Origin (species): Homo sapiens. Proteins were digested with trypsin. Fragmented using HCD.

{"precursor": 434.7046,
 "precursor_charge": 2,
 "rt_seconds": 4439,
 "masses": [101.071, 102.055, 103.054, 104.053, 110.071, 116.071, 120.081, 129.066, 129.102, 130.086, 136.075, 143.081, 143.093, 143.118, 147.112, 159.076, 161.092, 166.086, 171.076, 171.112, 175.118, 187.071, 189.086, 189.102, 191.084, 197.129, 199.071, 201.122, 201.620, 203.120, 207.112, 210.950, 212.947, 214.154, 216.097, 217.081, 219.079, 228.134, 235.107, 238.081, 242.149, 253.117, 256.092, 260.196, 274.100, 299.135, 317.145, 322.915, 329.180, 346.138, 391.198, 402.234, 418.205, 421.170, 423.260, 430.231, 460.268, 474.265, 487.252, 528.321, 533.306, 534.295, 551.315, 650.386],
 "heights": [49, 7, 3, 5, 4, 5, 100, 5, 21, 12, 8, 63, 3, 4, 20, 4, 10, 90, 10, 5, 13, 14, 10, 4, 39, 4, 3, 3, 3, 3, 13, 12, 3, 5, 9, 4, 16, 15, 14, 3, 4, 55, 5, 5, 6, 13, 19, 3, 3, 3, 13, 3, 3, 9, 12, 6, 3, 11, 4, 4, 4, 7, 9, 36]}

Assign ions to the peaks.
  120.081 imm. F
  166.086 y1+
  253.117 y2+
  101.071 imm. Q
  317.145 b3+
  235.107 y2-H2O+
  299.135 b3-H2O+
  161.092 a2+
  171.076 b2-H2O+
  189.086 b2+
  421.170 y4-H2O+
  102.055 imm. E
  430.231 b4+
  487.252 b5+
  329.180 internal SQI
  402.234 a4+

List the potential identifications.
TSQIGESF [99%]

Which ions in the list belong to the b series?
b2, b3, b4 and b5.

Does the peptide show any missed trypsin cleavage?
No missed sites.